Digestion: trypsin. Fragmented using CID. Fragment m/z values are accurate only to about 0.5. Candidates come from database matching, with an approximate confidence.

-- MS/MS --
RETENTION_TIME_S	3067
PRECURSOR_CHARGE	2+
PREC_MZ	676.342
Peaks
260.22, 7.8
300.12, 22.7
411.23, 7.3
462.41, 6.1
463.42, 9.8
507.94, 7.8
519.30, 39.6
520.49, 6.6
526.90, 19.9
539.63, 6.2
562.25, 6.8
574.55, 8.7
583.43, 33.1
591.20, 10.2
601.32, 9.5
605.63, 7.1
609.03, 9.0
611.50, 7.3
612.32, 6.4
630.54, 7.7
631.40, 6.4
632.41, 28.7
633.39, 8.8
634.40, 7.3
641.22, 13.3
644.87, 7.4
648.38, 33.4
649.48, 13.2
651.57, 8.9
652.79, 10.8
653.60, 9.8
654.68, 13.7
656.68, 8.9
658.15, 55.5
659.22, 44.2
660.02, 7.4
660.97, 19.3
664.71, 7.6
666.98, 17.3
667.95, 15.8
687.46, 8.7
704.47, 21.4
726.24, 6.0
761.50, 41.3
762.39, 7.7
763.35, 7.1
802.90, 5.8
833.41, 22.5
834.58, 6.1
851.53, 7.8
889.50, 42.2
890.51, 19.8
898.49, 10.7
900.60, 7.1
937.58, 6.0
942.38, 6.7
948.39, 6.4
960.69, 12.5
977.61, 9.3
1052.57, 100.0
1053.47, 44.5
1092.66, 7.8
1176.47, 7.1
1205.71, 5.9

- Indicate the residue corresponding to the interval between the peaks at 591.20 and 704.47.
  With a residue mass of 113.08, leucine or isoleucine (L/I) matches the gap of 113.27.

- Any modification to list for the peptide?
  No reportable modification.

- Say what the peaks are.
  y_2 = 260.22 | y_4 = 462.41 | y_5 = 519.30 | y_6 = 648.38 | y_7 = 761.50 | y_8 = 889.50 | y_9 = 1052.57 | y_9++ = 526.90 | y_10++ = 583.43 | b_3 = 300.12 | b_4 = 463.42 | b_5 = 591.20 | b_6 = 704.47 | b_7 = 833.41 | b_8 = 890.51 | b_9 = 977.61 | b_10 = 1092.66 | b_11 = 1205.71 | y_10-H2O++ = 574.55 | b_6-NH3 = 687.46 | y_5 13C = 520.49 | y_6 13C = 649.48 | y_7 13C = 762.39 | b_7 13C = 834.58 | y_9 13C = 1053.47

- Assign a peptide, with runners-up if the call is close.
  #1 DAIYQIEGSDIK (99%)

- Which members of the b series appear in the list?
  b3, b4, b5, b6, b7, b8, b9, b10 and b11.

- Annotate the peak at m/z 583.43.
  That peak, m/z 583.43, is y_10++: the last 10 residues (IYQIEGSDIK), charge 2+.

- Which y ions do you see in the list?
  y2, y4, y5, y6, y7, y8, y9 and y10.